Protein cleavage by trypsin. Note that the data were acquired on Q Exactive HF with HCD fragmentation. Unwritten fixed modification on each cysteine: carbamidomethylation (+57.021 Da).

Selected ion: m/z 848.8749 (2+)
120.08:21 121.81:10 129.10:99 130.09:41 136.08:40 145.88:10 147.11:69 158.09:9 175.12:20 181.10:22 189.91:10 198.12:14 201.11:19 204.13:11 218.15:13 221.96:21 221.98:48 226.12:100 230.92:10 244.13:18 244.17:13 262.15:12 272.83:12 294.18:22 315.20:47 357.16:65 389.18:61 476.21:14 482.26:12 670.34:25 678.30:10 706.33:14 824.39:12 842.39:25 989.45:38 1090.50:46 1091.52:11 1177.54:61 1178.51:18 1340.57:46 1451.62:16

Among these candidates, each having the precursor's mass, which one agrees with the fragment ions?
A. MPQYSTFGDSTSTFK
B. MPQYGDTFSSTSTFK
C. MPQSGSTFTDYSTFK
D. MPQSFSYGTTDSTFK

Option A, MPQYSTFGDSTSTFK. b and y ions matched: 9 for A, 6 for B, 4 for C and 5 for D.

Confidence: 99%
Identified fragments: [(147.11, "y1"), (294.18, "y2"), (482.26, "y4"), (670.34, "y6"), (842.39, "y8"), (989.45, "y9"), (1090.50, "y10"), (1177.54, "y11"), (357.16, "b3"), (129.10, "y1-H2O"), (130.09, "y1-NH3"), (1451.62, "y13-NH3"), (201.11, "a2"), (198.12, "PQ-CO internal"), (226.12, "PQ internal"), (389.18, "PQY internal"), (476.21, "PQYS internal"), (120.08, "F immonium"), (136.08, "Y immonium")]